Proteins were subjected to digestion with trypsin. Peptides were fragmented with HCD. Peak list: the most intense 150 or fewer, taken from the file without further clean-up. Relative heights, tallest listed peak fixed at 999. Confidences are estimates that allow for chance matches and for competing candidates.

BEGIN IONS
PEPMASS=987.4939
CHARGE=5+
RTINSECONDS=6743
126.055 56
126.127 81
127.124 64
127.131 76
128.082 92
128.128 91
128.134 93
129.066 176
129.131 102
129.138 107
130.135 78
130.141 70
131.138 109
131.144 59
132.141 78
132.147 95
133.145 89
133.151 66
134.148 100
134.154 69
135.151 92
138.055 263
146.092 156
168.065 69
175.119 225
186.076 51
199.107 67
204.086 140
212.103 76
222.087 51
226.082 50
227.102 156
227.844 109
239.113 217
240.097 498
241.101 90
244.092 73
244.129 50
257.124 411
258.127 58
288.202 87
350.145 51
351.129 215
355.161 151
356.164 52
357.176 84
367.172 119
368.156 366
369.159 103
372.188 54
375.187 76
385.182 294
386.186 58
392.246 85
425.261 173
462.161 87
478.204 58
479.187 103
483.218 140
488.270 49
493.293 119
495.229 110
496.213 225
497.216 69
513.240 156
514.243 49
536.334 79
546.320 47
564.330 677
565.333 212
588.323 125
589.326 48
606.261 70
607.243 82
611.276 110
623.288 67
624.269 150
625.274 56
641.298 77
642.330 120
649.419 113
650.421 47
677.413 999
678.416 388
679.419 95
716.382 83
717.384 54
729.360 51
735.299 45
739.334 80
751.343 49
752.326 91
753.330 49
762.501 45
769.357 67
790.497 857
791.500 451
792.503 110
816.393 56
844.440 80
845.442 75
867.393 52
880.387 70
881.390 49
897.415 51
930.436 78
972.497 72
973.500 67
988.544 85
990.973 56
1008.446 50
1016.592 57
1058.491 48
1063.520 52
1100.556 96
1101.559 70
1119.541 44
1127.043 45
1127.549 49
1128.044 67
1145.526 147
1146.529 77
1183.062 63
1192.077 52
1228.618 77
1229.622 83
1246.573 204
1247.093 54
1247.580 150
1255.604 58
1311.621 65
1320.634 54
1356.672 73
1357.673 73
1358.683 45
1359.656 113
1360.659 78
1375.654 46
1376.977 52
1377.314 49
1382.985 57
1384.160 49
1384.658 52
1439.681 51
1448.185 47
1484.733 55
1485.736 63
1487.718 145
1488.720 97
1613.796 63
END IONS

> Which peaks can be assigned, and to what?
126.127 reporter; 127.124 reporter; 127.131 reporter; 128.128 reporter; 128.134 reporter; 129.131 reporter; 129.138 reporter; 130.135 reporter; 130.141 reporter; 131.138 reporter; 131.144 reporter; 132.141 reporter; 132.147 reporter; 133.145 reporter; 133.151 reporter; 134.148 reporter; 134.154 reporter; 135.151 reporter; 175.119 y1; 288.202 y2; 355.161 int. PEQ; 356.164 int. PEQ M+1; 385.182 int. QQQ; 386.186 int. QQQ M+1; 392.246 b1; 425.261 y3; 483.218 int. PEQQ; 493.293 b2; 513.240 int. QQQQ; 514.243 int. QQQQ M+1; 536.334 a3; 546.320 b3-H2O; 564.330 b3; 565.333 b3 M+1; 588.323 y4; 589.326 y4 M+1; 611.276 int. PEQQQ; 649.419 a4; 650.421 a4 M+1; 677.413 b4; 678.416 b4 M+1; 679.419 b4 M+2; 716.382 y5; 717.384 y5 M+1; 739.334 int. PEQQQQ; 762.501 a5; 790.497 b5; 791.500 b5 M+1; 792.503 b5 M+2; 844.440 y6; 845.442 y6 M+1; 972.497 y7; 973.500 y7 M+1; 1016.592 b7; 1100.556 y8; 1101.559 y8 M+1; 1127.043 y17²⁺; 1127.549 y17²⁺ M+1; 1128.044 y17²⁺ M+2; 1228.618 y9; 1229.622 y9 M+1; 1356.672 y10; 1357.673 y10 M+1; 1358.683 y10 M+2; 1484.733 y11; 1485.736 y11 M+1

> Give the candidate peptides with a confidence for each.
1) (tmtpro)-STAILPEQQQQQQQQQQQQQQQQQQQQQQQQQQYHIR [99%]

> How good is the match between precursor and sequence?
A theoretical m/z of 987.4930 puts the error at +0.9 ppm.

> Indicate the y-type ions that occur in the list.
y1, y2, y3, y4, y5, y6, y7, y8, y9, y10, y11 and y17.